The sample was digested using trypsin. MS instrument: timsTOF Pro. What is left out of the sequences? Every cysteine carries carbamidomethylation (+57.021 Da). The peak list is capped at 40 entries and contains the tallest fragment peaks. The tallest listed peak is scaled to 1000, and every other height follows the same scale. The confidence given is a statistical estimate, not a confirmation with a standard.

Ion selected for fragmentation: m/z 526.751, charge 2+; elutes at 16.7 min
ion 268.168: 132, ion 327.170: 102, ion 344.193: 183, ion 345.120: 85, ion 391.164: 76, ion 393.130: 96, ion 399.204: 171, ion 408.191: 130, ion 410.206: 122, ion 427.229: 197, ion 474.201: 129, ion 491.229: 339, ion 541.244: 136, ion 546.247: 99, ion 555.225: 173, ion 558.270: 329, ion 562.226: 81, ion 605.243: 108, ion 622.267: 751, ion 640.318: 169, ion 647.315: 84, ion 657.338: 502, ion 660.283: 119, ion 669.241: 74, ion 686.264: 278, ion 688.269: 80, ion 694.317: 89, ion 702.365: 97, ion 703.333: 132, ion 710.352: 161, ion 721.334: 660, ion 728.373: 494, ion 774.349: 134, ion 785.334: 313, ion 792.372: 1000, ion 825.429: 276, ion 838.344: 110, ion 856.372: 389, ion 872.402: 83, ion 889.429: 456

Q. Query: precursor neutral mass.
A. 1051.487 Da, calculated as (m/z − 1.00728) × 2.

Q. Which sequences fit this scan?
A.
- VPAVMM(+15.99)NM(+15.99)K: 95%

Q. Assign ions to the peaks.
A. b3 = 268.168; y3-CH4SO = 344.193; y3-NH3 = 391.164; y3 = 408.191; y4-CH4SO = 491.229; y4 = 555.225; y5-CH4SO = 622.267; y5-NH3 = 669.241; y5 = 686.264; y6-CH4SO = 721.334; y6 = 785.334; y7-CH4SO = 792.372; y7 = 856.372; y8-CH4SO = 889.429

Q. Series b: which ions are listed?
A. b3.

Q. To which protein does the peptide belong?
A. Thyroxine-binding globulin (LOC116065880, A0A8C9YIC8, Sander lucioperca), residues 242 to 250.